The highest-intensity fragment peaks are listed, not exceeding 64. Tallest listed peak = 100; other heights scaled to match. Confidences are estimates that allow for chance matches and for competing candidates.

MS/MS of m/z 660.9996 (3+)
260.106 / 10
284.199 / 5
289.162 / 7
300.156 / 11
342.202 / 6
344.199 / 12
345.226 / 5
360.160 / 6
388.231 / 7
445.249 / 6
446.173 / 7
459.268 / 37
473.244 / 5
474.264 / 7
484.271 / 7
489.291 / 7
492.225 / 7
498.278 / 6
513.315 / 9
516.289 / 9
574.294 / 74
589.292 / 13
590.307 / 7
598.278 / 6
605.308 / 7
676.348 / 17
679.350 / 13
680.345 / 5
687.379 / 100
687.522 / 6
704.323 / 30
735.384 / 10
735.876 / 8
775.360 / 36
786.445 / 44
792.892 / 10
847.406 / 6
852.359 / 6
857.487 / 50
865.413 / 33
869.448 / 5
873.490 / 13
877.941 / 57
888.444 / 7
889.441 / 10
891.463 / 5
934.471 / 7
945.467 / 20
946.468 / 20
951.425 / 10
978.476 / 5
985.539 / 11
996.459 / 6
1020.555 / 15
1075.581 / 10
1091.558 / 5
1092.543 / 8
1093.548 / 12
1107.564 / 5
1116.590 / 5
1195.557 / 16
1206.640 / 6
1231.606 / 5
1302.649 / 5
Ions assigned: y2 289.162; y3 388.231; y4 459.268; y5 574.294; y6 687.379; y7 786.445; y8 857.487; y9 985.539; y10 1116.590; y11 1231.606; y12 1302.649; b3 344.199; b4 445.249; b5 516.289; b6 679.350; b8 865.413; b9 996.459; b11 1195.557; y9-H2O²⁺ 484.271; b5-H2O 498.278; b8-H2O 847.406; internal-MQ 260.106; internal-AVI 284.199; internal-IDA 300.156; internal-ADMQ 446.173
First choice: MLVTAYADMQAVIDAVNR
Estimated confidence: confident
Other possibilities: none found
Modifications: none | Elemental formula: C85H141N23O27S2 | Precursor mass error: -2.0 ppm | Share of listed intensity explained: 53% | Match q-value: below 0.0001 | Source protein: histidine kinase (asgA, Q1D8Y4) | Location: 83-100 | Protein's organism: Myxococcus xanthus | Precursor neutral mass: 1979.977 Da
Probably mixed in: ILDMLQATFGLADDEVAR (3+, m/z 660.00): b3 342.202; y3 345.226; b4 473.244; y4 474.264; y5 589.292; y6 704.323; y7 775.360; y8 888.444; y9 945.467

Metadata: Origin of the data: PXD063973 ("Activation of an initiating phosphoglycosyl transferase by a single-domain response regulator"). Sample origin: Myxococcus xanthus DK 1622. Cleaved with trypsin. Which instrument and fragmentation? Orbitrap Exploris 480 and HCD.